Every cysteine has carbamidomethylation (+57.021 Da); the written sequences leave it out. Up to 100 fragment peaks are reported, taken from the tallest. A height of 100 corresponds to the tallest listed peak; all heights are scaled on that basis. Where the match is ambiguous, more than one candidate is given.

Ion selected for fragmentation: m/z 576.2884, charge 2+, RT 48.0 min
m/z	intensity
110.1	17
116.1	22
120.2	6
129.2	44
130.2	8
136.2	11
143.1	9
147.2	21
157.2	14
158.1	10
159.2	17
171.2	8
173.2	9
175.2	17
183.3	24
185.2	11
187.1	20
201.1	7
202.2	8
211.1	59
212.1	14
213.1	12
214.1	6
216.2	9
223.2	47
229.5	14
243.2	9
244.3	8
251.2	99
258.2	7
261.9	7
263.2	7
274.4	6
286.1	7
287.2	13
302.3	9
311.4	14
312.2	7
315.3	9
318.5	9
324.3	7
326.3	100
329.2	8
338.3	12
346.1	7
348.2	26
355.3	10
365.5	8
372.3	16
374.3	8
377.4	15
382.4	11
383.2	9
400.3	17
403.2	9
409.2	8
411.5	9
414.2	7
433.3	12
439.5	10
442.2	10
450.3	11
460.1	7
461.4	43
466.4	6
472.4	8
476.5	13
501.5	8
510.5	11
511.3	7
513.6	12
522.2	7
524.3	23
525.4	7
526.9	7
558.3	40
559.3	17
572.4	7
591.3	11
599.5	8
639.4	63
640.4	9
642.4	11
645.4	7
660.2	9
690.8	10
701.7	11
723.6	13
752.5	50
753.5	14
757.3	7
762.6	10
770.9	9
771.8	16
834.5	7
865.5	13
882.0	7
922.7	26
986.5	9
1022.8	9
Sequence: ASAGLIDGEYR
Assignment confidence: 99%
Formula: C49H78N14O18
Calculated mass: 1150.5619 Da
Explained intensity: 22%
Cleavages seen: 8 of 10
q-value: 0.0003
Protein match: Nicotinamide phosphoribosyltransferase (DR_0294, Q9RXL6)
Location: 385-395
Species: Deinococcus radiodurans
Neutral mass: 1150.562 Da
Labelled peaks: 175.2: y1 +R | 338.3: y2 +Y | 524.3: y4 +GE | 639.4: y5 +D | 752.5: y6 +I | 865.5: y7 +L | 922.7: y8 +G | 159.2: b2 +AS | 287.2: b4 +AG | 400.3: b5 +L | 513.6: b6 +I | 157.2: y1-18 | 450.3: y3-17 | 202.2: a3 | 136.2: immonium Y | 525.4: y4 iso1 | 640.4: y5 iso1 | 753.5: y6 iso1

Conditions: The sample was digested using trypsin. Fragmentation was done with HCD. Fragment masses are of low resolution, good to about 0.5 m/z.